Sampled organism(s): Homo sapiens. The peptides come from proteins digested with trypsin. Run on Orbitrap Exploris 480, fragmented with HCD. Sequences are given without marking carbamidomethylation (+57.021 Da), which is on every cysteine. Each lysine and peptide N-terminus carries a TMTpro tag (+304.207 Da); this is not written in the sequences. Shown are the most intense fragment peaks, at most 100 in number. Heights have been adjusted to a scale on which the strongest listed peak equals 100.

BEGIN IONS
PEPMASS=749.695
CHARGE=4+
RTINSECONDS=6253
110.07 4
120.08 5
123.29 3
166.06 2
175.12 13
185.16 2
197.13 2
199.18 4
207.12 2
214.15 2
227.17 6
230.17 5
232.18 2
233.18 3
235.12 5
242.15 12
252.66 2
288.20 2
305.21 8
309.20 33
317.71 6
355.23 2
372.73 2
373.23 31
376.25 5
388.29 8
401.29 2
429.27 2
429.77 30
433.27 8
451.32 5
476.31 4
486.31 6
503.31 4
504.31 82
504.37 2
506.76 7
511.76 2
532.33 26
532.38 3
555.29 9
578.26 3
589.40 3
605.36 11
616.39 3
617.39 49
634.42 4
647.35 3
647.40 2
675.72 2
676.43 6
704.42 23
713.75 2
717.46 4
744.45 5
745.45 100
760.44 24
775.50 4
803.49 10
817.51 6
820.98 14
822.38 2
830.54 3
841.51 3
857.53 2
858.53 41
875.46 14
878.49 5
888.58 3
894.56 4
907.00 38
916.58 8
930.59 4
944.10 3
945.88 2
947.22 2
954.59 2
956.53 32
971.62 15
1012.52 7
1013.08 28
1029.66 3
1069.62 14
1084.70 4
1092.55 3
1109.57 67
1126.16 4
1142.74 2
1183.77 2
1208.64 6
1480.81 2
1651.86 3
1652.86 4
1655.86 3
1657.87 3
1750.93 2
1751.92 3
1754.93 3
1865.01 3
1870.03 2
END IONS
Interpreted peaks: 110.07 = H immonium | 175.12 = y1 | 197.13 = int(VP) | 199.18 = int(LL-CO) | 207.12 = int(PH-CO) | 214.15 = int(LQ-CO) | 227.17 = int(LL) | 235.12 = int(PH) | 242.15 = int(LQ) | 288.20 = y2 | 305.21 = intact tag | 355.23 = int(LQL) | 376.25 = b1 | 401.29 = y3 | 433.27 = b2 | 476.31 = a3 | 504.31 = b3 | 506.76 = y8++ | 532.33 = y4 | 532.38 = int(KV) | 555.29 = y9++ | 578.26 = int(PHDLD) | 589.40 = a4 | 605.36 = int(GDK) | 617.39 = b4 | 647.35 = y5 | 647.40 = int(DKV) | 675.72 = y15+++ | 704.42 = int(VGDK) | 717.46 = a5 | 745.45 = b5 | 760.44 = y6 | 820.98 = y11++ | 830.54 = a6 | 841.51 = b6-NH3 | 858.53 = b6 | 875.46 = y7 | 878.49 = y12++ | 894.56 = b12++ | 907.00 = y13++ | 944.10 = b13++ | 954.59 = b7-NH3 | 956.53 = y14++ | 971.62 = b7 | 1012.52 = y8 | 1013.08 = y15++ | 1069.62 = y16++ | 1084.70 = b8 | 1092.55 = y9-NH3 | 1109.57 = y9 | 1126.16 = y17++ | 1183.77 = b9 | 1208.64 = y10
Peptide call: AGALQLLLVGDKVPHDLDMLLR, 99%
PTMs: only the fixed ones; Chemical formula: C123[13C]14H233N31[15N]4O36S; Theoretical neutral mass: 2994.7549 Da; Share of listed intensity explained: 75%; Organism: Homo sapiens